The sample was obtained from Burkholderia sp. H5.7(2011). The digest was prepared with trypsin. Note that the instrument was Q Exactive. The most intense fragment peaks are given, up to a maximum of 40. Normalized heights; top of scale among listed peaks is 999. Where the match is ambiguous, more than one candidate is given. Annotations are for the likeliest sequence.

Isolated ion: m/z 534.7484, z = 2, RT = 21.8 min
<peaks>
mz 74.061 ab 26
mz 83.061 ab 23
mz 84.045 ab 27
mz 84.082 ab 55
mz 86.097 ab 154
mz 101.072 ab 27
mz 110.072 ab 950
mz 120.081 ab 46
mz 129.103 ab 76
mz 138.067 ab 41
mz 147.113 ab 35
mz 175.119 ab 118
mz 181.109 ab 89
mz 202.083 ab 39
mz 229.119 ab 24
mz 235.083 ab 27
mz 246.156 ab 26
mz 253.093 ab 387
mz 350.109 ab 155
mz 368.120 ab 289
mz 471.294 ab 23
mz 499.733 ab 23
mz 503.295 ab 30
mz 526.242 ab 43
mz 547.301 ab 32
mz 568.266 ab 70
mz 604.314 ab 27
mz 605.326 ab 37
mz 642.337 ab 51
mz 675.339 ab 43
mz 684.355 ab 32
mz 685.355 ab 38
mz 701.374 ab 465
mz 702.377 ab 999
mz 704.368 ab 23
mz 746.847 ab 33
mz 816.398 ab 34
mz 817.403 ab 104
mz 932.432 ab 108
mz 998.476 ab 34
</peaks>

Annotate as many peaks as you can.
110.072: imm. H
120.081: imm. F
175.119: y1
235.083: b2-H2O
246.156: y2
253.093: b2
350.109: b3-H2O
368.120: b3
547.301: y5
701.374: y7
816.398: y8

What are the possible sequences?
HDDPGPGFAR (almost certain)

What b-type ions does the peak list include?
b2 and b3.

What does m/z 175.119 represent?
For m/z 175.119, the assignment is y1: the last residue (R), charge 1+.